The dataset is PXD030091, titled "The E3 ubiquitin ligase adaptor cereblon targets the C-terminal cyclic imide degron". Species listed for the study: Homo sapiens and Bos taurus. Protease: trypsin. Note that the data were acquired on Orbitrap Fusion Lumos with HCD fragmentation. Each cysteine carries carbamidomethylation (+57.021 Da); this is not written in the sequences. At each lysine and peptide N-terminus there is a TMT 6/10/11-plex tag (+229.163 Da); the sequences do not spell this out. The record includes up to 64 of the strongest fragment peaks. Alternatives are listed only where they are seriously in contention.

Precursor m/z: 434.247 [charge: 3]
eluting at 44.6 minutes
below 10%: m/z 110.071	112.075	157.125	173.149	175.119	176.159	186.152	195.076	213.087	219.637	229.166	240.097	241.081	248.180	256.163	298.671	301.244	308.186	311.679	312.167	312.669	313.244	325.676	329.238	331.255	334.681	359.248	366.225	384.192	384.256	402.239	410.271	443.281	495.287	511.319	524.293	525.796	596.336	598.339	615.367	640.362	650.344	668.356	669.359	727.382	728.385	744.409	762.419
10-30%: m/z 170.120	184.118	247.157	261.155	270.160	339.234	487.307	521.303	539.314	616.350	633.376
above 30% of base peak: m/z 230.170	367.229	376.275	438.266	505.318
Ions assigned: {"y1": 376.275, "y2": 505.318, "y3": 633.376, "y4": 762.419, "y6+++": 312.167, "b1": 367.229, "b1++": 184.118, "b2": 438.266, "b2++": 219.637, "b3": 539.314, "b3++": 270.160, "b4": 668.356, "b4++": 334.681, "y1-NH3": 359.248, "y2-H2O": 487.307, "y3-H2O": 615.367, "y3-NH3": 616.350, "y3-H2O++": 308.186, "y4-H2O": 744.409, "b3-H2O": 521.303, "b3-H2O++": 261.155, "b4-H2O": 650.344, "b4-H2O++": 325.676, "a1": 339.234, "a2": 410.271, "a3": 511.319, "a4": 640.362, "Imm-H": 110.071, "intact tag": 230.170}
Sequence: HATEQEK
Probability correct: 99%
Mods: only the fixed ones
Calculated monoisotopic mass: 1299.7189 Da
Protein match: Dolichyl-diphosphooligosaccharide--protein glycosyltransferase subunit STT3B (STT3B, Q8TCJ2)
Location: 520-526
Measured neutral mass: 1299.719 Da